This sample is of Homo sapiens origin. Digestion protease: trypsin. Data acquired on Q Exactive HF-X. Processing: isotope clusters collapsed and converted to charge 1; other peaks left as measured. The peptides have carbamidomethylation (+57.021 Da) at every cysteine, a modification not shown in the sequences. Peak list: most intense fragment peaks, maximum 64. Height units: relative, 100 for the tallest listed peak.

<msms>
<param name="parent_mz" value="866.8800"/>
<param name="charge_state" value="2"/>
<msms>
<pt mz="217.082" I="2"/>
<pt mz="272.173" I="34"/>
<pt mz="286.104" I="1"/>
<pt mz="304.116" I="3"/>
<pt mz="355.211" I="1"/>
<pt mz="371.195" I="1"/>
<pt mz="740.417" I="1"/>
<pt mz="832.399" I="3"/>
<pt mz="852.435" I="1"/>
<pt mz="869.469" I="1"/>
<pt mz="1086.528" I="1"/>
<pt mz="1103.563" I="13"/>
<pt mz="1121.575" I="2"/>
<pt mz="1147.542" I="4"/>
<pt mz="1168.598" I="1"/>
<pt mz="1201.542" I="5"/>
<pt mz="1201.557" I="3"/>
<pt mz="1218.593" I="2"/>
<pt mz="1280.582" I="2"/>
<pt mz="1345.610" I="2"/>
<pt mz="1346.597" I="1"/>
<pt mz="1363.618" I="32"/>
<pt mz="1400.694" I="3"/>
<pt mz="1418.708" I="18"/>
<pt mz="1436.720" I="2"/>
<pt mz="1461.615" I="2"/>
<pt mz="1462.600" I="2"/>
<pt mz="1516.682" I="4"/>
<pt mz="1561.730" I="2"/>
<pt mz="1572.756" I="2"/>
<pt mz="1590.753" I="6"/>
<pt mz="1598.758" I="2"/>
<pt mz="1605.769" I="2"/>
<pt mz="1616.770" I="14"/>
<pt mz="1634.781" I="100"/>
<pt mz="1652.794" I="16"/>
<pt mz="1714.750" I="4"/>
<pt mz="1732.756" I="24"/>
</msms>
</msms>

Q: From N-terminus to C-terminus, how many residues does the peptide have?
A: Residues: 14.

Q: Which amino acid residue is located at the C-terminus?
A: Arginine, written R.

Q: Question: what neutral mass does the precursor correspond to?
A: The m/z less the proton mass (1.00728), all multiplied by 2, is 1731.745 Da.

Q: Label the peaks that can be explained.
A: 272.173 y2+ | 1201.542 y9+ | 1516.682 y12+ | 217.082 b2+ | 304.116 b3+ | 1280.582 b11+ | 355.211 y3-H3PO4+ | 740.417 y6-H3PO4+ | 869.469 y7-H3PO4+ | 1103.563 y9-H3PO4+ | 1218.593 y10-H3PO4+ | 1418.708 y12-H3PO4+ | 286.104 b3-H2O+ | 1363.618 b12-H3PO4+ | 1732.756 p+

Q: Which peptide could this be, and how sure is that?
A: TDSIDSFETQRT[+79.9663]PR
Confidence: confident, 99%
Other possibilities: n/a

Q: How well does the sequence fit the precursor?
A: theoretical_mz=866.8805; error=-0.6 ppm.